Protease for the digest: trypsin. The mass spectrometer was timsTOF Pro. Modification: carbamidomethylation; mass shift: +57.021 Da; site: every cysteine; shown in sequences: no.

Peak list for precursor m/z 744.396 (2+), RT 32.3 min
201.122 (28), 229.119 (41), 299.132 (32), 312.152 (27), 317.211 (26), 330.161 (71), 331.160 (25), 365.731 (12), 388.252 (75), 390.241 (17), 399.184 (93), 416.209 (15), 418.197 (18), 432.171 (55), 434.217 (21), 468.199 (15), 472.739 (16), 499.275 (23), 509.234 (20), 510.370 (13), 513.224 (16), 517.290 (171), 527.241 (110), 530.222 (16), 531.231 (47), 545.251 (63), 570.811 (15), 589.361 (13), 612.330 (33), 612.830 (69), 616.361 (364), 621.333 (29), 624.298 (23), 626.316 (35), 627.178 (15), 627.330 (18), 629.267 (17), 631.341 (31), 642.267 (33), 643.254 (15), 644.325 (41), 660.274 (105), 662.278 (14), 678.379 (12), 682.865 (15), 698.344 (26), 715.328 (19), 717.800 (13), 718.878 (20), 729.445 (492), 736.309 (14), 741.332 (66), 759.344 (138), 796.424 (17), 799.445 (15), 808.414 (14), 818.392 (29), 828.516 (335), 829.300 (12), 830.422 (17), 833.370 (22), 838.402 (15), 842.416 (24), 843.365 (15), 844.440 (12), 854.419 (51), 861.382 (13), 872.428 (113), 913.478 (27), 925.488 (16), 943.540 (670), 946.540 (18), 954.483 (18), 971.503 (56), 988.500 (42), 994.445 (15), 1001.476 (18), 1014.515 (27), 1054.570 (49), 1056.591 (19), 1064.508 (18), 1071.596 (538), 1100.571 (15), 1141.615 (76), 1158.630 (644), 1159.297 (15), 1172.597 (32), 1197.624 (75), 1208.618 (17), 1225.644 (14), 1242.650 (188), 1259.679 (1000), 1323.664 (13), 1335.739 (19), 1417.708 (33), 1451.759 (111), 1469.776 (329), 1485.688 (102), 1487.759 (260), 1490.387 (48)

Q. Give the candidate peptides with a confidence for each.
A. DITSQDVLVEAAVK, 0.99

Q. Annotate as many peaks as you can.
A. 317.211 is y3; 388.252 is y4; 517.290 is y5; 616.361 is y6; 729.445 is y7; 828.516 is y8; 943.540 is y9; 1071.596 is y10; 1158.630 is y11; 1259.679 is y12; 229.119 is b2; 330.161 is b3; 545.251 is b5; 660.274 is b6; 759.344 is b7; 872.428 is b8; 971.503 is b9; 499.275 is y5-H2O; 1054.570 is y10-NH3; 1141.615 is y11-NH3; 570.811 is y11-H2O(2+); 1242.650 is y12-NH3; 621.333 is y12-H2O(2+); 678.379 is y13-NH3(2+); 312.152 is b3-H2O; 399.184 is b4-H2O; 527.241 is b5-H2O; 642.267 is b6-H2O; 643.254 is b6-NH3; 741.332 is b7-H2O; 854.419 is b8-H2O; 954.483 is b9-NH3; 1323.664 is b13-H2O; 201.122 is a2; 844.440 is a8; 432.171 is internal TSQD

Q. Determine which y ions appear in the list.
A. y3, y4, y5, y6, y7, y8, y9, y10, y11 and y12.

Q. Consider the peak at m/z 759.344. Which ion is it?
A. m/z 759.344 represents b7, namely the first 7 residues (DITSQDV), charge 1+.

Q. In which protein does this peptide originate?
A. DSBA-like thioredoxin domain-containing protein (PDIGIT_LOCUS8097, A0A9W4UHC4), residues 136 to 149.